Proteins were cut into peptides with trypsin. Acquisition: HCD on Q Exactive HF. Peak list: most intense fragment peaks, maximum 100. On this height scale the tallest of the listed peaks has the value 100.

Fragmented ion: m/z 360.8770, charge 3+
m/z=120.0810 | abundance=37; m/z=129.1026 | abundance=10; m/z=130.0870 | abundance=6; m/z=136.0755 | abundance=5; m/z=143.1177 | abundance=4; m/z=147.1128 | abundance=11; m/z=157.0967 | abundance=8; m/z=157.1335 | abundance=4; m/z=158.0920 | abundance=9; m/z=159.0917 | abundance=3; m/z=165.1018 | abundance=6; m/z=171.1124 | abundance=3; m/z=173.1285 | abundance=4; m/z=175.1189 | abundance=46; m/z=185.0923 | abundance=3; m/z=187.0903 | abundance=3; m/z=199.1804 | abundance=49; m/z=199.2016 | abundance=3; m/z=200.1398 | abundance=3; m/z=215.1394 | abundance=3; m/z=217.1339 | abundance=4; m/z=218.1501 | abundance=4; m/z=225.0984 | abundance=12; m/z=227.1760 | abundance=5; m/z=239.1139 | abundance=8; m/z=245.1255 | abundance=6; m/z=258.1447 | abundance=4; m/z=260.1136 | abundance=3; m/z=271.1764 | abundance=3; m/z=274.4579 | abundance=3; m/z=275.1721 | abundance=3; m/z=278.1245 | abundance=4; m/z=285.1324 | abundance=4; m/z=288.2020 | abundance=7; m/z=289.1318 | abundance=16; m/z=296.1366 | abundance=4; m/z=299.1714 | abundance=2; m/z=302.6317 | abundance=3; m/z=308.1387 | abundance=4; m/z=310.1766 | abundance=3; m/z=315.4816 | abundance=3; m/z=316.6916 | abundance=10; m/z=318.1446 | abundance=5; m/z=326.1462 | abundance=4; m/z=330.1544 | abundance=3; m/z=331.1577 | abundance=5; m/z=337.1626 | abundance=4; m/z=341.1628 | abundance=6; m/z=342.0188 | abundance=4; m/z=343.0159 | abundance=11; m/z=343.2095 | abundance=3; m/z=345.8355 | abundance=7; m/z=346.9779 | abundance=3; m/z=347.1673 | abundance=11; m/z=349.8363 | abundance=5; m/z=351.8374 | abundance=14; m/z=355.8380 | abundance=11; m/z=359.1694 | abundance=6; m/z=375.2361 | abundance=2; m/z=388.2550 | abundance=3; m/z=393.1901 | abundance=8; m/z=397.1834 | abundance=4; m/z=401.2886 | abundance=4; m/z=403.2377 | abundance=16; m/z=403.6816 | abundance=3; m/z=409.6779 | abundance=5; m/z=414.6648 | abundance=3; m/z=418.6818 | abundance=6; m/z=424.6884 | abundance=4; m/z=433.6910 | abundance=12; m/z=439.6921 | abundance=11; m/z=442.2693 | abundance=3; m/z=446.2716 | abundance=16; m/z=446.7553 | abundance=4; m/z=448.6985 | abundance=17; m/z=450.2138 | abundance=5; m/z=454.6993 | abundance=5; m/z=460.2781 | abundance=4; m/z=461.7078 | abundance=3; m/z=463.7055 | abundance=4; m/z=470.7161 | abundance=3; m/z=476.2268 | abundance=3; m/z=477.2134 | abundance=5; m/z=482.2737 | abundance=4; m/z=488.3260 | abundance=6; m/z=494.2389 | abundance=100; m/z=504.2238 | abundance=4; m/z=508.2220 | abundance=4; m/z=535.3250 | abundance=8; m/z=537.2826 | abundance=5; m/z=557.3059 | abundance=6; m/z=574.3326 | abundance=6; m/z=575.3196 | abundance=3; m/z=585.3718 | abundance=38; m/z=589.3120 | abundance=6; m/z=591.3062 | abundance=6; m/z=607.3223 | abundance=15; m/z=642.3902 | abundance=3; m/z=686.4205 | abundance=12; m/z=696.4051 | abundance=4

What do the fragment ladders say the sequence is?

The precursor's neutral mass is 1079.609 Da, given m/z 360.8770 and charge 3+.

Here is the y series, read from the C-terminus and starting from water plus a proton (19.018):
y1 175.1189: +156.1011 = R
y2 288.2020: +113.0831 = L/I
y3 401.2886: +113.0866 = L/I
y4 488.3260: +87.0374 = S
y5 585.3718: +97.0458 = P
y6 686.4205: +101.0487 = T
The whole peptide (MH+) lies 394.20 above the last y ion, matching residues not identified by this step

b-ion ladder, read starting at the N-terminus, from a single proton (1.007):
b2 171.1124: +170.1051 = a gap that may be A + V, or G + L/I (this step gives no order)
b3 258.1447: +87.0323 = S

b 258.1447 plus y 686.4205 differs from the neutral mass plus two protons by 137.06 = H

Putting the steps together: <170.1051>SHTPSLLR. This is not a full sequence. Any L could be I.

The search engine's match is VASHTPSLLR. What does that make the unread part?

170.1051: VA, 170.106 by calculation
The whole peptide comes to 1079.609 Da, against 1079.609 measured.

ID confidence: 0.99
Fragment annotation: 143.1177 = a2, 158.0920 = y1-NH3, 171.1124 = b2, 175.1189 = y1, 258.1447 = b3, 271.1764 = y2-NH3, 288.2020 = y2, 401.2886 = y3, 403.2377 = y7-H2O²⁺, 446.7553 = y8-H2O²⁺, 482.2737 = y9-H2O²⁺, 488.3260 = y4, 585.3718 = y5, 686.4205 = y6